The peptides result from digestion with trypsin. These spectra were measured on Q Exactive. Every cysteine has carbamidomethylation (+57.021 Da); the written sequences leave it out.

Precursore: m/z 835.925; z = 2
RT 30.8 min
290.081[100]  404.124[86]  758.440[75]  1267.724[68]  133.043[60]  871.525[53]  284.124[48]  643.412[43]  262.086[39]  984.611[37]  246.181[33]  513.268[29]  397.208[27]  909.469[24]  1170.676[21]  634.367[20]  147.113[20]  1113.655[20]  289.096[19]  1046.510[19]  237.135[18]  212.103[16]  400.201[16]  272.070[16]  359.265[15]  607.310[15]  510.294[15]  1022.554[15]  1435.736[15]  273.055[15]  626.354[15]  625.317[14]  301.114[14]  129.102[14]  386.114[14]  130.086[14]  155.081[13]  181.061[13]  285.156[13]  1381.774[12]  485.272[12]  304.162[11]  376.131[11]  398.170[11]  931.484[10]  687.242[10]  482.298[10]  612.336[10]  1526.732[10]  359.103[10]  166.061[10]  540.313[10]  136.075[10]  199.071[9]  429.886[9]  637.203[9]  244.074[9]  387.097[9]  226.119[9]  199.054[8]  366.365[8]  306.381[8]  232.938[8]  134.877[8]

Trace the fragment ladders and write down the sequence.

Converting the precursor at m/z 835.925 (2+) to neutral mass gives 1669.835 Da.

y series, reading in from the C-terminus, initial value water plus a proton (19.018):
y1 147.113: +128.095 = K
y2 246.181: +99.068 = V
y3 359.265: +113.084 = L/I
y 643.412: +284.147 = a gap that could be F + H, or Q + R
y 758.440: +115.028 = tentatively D
y 871.525: +113.085 = L/I
y 984.611: +113.086 = L/I
y 1113.655: +129.044 = E
y 1170.676: +57.021 = G
y 1267.724: +97.048 = P
y 1381.774: +114.050 = N
Last y ion to whole peptide (MH+): 289.07 = a gap that could be C(+57.02) + E

The b series goes from the N-terminus, and its starting value is a proton (1.007):
b2 290.081: +289.074 = a gap that could be C(+57.02) + E
b3 404.124: +114.043 = N
b 687.242: +283.118 = a gap that could be P + W

Together the steps give [289.074 Da]NPGELL[115.028 Da][284.147 Da]LVK, with each open stretch written as its mass. Mass does not tell L from I, so L stands for either.

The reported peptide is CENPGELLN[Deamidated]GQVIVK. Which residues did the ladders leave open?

C[Carbamidomethyl]E weighs 289.073, for the gap of 289.074.
N[Deamidated] weighs 115.027, for the gap of 115.028.
GQV weighs 284.148, for the gap of 284.147.
Calculated mass 1669.835 Da; observed 1669.835 Da.

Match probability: 99%
Fragment ions:
m/z 290.081: b2
m/z 404.124: b3
m/z 758.440: y7
m/z 1267.724: y12
m/z 133.043: a1
m/z 871.525: y8
m/z 284.124: int PGE
m/z 643.412: y6
m/z 262.086: a2
m/z 984.611: y9
m/z 246.181: y2
m/z 397.208: int PGEL
m/z 1170.676: y11
m/z 634.367: y12 2+
m/z 147.113: y1
m/z 1113.655: y10
m/z 212.103: int NP
m/z 272.070: b2-H2O
m/z 359.265: y3
m/z 510.294: int PGELL
m/z 625.317: int PGELLN[Deamidated]
m/z 301.114: int N[Deamidated]GQ
m/z 129.102: y1-H2O
m/z 386.114: b3-H2O
m/z 130.086: y1-NH3
m/z 155.081: int PG
m/z 285.156: int GQV
m/z 1381.774: y13
m/z 376.131: a3
m/z 398.170: int ENPG
m/z 687.242: b6
m/z 387.097: b3-NH3